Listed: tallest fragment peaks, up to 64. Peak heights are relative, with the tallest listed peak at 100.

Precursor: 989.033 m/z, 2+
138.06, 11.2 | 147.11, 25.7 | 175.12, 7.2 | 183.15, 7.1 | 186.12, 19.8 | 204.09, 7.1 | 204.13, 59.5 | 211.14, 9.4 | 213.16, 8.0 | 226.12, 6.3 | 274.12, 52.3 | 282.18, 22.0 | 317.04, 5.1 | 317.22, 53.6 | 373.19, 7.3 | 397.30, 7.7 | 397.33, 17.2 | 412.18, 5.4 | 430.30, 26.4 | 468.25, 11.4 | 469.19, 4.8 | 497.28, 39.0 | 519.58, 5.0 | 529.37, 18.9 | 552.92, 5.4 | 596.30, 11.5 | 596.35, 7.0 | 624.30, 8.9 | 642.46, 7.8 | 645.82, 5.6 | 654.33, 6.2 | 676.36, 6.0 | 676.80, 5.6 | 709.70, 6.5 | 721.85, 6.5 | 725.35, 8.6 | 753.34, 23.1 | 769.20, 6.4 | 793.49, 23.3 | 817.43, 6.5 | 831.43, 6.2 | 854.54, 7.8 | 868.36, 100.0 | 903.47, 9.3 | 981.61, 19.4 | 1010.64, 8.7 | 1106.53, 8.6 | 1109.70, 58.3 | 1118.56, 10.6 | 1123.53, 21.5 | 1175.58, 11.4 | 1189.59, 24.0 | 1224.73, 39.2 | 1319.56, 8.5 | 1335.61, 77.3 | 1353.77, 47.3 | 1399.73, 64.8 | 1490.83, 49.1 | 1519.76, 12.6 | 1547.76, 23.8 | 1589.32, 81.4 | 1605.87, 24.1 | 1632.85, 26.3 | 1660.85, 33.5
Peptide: LC(+57.02)VNHEDVRPDIVLLGK
Chance of being right: 99%
Chemical formula: C86H145N25O26S
Monoisotopic mass: 1976.0513 Da
Share of listed intensity explained: 61%
Cleavages seen: 14 of 16
Measured neutral mass: 1976.051 Da
Order not shown by the fragments: L1-C2, P10-D11
Interpreted peaks: {"868.36": "b7", "1335.61": "b11", "204.13": "y2", "1109.70": "y10", "317.22": "y3", "274.12": "b2", "1490.83": "y13", "1353.77": "y12", "1224.73": "y11", "1660.85": "b14", "430.30": "y4", "1632.85": "a14", "147.11": "y1", "1547.76": "b13", "753.34": "b6", "1123.53": "b9", "186.12": "y2-H2O", "529.37": "y5", "596.30": "a5", "468.25": "internal DVRP", "624.30": "b5", "1010.64": "y9", "213.16": "internal IV", "642.46": "y6", "854.54": "y8", "373.19": "b3"}
Probably mixed in: YSPQGENC(+57.02)SGNNPYPIAQSSGYVPGAPR, charge 3, m/z 989.79; its peaks: y1 175.12, y5 497.28, y6 596.35, y9 903.47, y11 1118.56, y12 1189.59, y14 1399.73

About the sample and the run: This one is from Schistosoma mansoni. Experimental condition: material: esophageal fragment; time: adult, 45 days after mouse infection. Protease used: trypsin.